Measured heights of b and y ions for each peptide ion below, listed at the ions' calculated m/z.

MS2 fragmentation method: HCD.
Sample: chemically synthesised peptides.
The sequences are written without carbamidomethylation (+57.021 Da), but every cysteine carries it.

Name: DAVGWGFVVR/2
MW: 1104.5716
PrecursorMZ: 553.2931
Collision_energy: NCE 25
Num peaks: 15
175.119 3 y1
187.071 31 b2
274.187 3 y2
286.140 17 b3
343.161 11 b4
373.256 4 y3
382.216 6 y6^2
460.261 15 y8^2
520.324 6 y4
529.241 5 b5
577.346 51 y5
586.262 1 b6
763.425 25 y6
820.446 100 y7
919.515 11 y8

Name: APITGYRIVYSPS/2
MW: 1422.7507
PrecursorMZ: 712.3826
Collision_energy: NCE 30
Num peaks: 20
169.097 20 b2
203.103 100 y2
282.181 12 b3
290.135 23 y3
383.229 4 b4
436.753 3 b8^2
486.287 4 b9^2
567.819 3 b10^2
611.335 5 b11^2
676.864 4 y12^2
759.415 3 b7
821.452 3 y7
872.499 4 b8
971.567 12 b9
984.515 4 y8
1041.536 14 y9
1134.631 16 b10
1142.584 29 y10
1221.663 33 b11
1255.668 12 y11

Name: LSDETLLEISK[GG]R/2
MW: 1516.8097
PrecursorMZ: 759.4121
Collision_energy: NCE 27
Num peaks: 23
175.119 13 y1
201.123 5 b2
316.150 6 b3
417.257 9 y2
445.193 10 b4
504.289 45 y3
537.319 2 y8^2
546.241 18 b5
601.841 2 y9^2
617.373 43 y4
659.325 29 b6
702.870 100 y11^2
746.416 88 y5
772.409 10 b7
859.500 99 y6
901.451 15 b8
972.584 41 y7
1014.535 5 b9
1073.631 36 y8
1202.674 9 y9
1317.701 10 y10
1343.705 3 b11
1404.733 4 y11

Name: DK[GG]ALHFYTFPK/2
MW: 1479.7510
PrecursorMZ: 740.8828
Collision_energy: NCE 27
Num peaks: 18
147.113 12 y1
244.166 100 y2
358.172 12 b2
391.234 12 y3
429.209 12 b3
542.293 11 b4
545.769 6 b8^2
655.345 12 y5
679.352 16 b5
683.369 23 y10^2
802.413 23 y6
826.421 10 b6
939.472 41 y7
989.484 10 b7
1052.556 19 y8
1090.532 14 b8
1123.594 31 y9
1237.600 52 b9

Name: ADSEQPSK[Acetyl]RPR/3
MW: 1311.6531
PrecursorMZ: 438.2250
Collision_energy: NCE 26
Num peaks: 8
187.071 14 b2
272.172 1 y2
274.103 2 b3
391.735 29 y6^2
455.764 24 y7^2
520.286 13 y8^2
563.802 100 y9^2
621.315 36 y10^2